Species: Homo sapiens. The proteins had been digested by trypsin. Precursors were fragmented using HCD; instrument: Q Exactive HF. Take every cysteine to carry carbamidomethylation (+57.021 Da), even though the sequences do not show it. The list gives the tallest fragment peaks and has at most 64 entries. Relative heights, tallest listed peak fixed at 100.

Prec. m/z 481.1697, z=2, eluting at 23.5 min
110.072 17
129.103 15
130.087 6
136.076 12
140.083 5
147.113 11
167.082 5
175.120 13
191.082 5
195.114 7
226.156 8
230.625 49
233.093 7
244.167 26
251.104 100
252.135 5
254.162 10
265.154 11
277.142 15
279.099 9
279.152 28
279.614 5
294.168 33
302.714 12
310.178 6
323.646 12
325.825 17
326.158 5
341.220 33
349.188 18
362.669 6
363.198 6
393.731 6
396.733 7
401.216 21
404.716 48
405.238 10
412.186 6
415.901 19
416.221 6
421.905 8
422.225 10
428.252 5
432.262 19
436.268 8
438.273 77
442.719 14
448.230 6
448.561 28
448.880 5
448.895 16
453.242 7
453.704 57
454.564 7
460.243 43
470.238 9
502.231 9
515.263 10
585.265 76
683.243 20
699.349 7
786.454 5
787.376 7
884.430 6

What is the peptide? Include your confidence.
DYDS[Phospho]PER
Confidence: almost certain, 99%
Next best: -

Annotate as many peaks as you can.
- imm(Y), 136.076
- y1+, 175.120
- a2+, 251.104
- b2+, 279.099
- y3+, 401.216
- y4-H3PO4+, 470.238
- y5-H3PO4+, 585.265
- y5+, 683.243

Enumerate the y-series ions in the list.
y1, y3 and y5.

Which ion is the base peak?
The peak at m/z 251.104 is a2+: the first 2 residues (DY), charge 1+, minus CO.